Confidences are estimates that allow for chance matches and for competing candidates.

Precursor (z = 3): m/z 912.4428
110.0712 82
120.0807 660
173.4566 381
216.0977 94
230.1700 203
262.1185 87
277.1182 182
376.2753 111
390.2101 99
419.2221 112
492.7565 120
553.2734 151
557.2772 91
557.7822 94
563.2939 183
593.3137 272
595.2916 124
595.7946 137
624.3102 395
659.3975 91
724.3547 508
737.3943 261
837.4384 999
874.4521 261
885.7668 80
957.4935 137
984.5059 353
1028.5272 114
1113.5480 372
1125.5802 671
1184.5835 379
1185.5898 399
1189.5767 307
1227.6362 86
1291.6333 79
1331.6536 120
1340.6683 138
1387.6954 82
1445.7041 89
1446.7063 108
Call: (+229.16)-YAEMLFEAFNTPAM(+15.99)HIAYQSR, 0.99
PTMs: a TMT 6/10/11-plex tag on the N-terminus and oxidation on M14
Elemental formula: C121[13C]4H184N29[15N]O35S2
Precursor error: -0.8 ppm
Backbone bonds with an ion: 14 of 20
Protein match: Actin-like protein 7A (ACTL7A, Q9Y615)
Position in protein: 183-203
Taxon: Homo sapiens
Observed mass: 2734.307 Da
Marked peaks:
- 110.0712: Imm-H
- 120.0807: Imm-F
- 216.0977: NT internal
- 230.1700: tag ion
- 262.1185: FN internal
- 277.1182: FE internal
- 390.2101: y3
- 553.2734: y4
- 563.2939: y10-CH4SO++
- 593.3137: b3
- 595.2916: y10++
- 595.7946: y10++ isotope
- 624.3102: y5
- 724.3547: b4
- 737.3943: y6
- 837.4384: b5
- 874.4521: y7
- 957.4935: y8-CH4SO
- 984.5059: b6
- 1028.5272: y9-CH4SO
- 1113.5480: b7
- 1125.5802: y10-CH4SO
- 1184.5835: b8
- 1185.5898: b8 isotope
- 1189.5767: y10
- 1331.6536: b9
- 1340.6683: y12-CH4SO
- 1445.7041: b10
- 1446.7063: b10 isotope

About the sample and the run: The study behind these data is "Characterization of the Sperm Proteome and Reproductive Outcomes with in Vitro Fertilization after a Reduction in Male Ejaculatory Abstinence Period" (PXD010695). Species sampled: Homo sapiens. Recorded for this sample: material: sperm from semen; clinical group: normal. Protease: trypsin. Precursors were fragmented using HCD; instrument: Orbitrap Fusion.